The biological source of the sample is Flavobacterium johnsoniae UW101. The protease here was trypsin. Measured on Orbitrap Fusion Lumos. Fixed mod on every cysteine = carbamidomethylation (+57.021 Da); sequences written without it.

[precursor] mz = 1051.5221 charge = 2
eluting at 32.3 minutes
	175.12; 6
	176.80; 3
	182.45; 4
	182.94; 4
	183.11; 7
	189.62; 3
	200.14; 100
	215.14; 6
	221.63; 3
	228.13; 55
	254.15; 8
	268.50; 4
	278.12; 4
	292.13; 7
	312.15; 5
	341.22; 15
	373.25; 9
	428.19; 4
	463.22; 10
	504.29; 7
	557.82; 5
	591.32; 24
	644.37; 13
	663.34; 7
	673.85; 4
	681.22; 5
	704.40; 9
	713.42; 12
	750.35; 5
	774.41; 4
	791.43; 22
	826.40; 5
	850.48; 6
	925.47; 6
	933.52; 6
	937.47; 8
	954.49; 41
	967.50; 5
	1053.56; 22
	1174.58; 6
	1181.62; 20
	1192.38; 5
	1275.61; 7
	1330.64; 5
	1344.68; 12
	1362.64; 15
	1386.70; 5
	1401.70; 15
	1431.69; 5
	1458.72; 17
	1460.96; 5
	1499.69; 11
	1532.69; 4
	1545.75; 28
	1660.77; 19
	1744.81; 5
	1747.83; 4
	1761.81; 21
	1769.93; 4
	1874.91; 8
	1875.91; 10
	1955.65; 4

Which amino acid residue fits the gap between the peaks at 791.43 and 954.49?
They sit 163.06 apart, and that matches tyrosine (Y) (residue mass 163.06).

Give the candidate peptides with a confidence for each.
1. NILTDSGGYQVYSLSSNRK 99%

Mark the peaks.
a2 (200.14); b2 (228.13); y8 (954.49); y14 (1545.75); y5 (591.32); y9 (1053.56); y7 (791.43); y16 (1761.81); y10 (1181.62); y15 (1660.77); y13 (1458.72); b3 (341.22); y12 (1401.70); y11 (1344.68); y17 M+1 (1875.91); y6 (704.40); y8-NH3 (937.47); y17 (1874.91); y4 (504.29); internal LT (215.14); y16-NH3 (1744.81); y7-NH3 (774.41)
Probable co-eluting peptide: SFGVTIHSTGGETADVGDVVR, 2+, precursor 1052.51. Ions: y1 (175.12); b3 (292.13); y3 (373.25); y6 (644.37); y13 (1275.61); y14 (1362.64); y15 (1499.69)